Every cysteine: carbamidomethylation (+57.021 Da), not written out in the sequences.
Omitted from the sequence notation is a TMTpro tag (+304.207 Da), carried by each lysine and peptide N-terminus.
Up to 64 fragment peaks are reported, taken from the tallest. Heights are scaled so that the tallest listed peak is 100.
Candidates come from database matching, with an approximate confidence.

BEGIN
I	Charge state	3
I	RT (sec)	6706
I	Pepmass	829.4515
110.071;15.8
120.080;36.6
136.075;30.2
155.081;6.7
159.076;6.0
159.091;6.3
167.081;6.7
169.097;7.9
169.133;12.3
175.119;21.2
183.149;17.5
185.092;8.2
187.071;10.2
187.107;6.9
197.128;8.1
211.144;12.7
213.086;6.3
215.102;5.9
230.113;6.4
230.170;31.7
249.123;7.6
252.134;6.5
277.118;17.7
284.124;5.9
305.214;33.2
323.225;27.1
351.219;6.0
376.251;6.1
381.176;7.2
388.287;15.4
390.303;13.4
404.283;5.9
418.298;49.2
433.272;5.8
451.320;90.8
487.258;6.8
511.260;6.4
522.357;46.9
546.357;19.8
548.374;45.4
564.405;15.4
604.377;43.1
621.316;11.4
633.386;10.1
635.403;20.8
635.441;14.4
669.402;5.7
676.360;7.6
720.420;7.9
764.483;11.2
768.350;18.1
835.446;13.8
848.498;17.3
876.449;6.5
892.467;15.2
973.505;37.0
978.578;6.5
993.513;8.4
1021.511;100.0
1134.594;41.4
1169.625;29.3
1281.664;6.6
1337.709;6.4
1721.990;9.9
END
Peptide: LWPFVSDPAPVPSSQAAVSAR
Est. probability: 90%
Mods: only the fixed ones
Chemical formula: C108[13C]7H177N27[15N]2O32
Calculated mass: 2485.3290 Da
Precursor error: +1.5 ppm
Intensity explained: 28%
Source protein: Syntaxin-binding protein 2 (Stxbp2, Q64324)
Labelled peaks:
  120.080 immonium F
  159.091 immonium W
  175.119 y(1)
  284.124 int. DPA
  305.214 intact tag
  381.176 int. DPAP
  390.303 a(1)
  418.298 b(1)
  487.258 y(10)++
  604.377 b(2)
  848.498 b(4)
  876.449 y(9)
  973.505 y(10)
  1169.625 y(12)
  1337.709 y(14)
Probably co-isolated: LQSSDGEIFEVDVEIAK, 3+, precursor 829.79. Ions: y(1) 451.320, y(2) 522.357, b(2) 546.357, b(3) 633.386, y(3) 635.441, b(4) 720.420, y(4) 764.483, b(5) 835.446, b(6) 892.467, y(6) 978.578, b(7) 1021.511, b(8) 1134.594, b(9) 1281.664

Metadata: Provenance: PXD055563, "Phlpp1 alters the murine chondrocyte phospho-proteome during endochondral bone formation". The biological source of the sample is Mus musculus. The enzyme used for digestion was trypsin. The spectra were recorded on Orbitrap Fusion Lumos.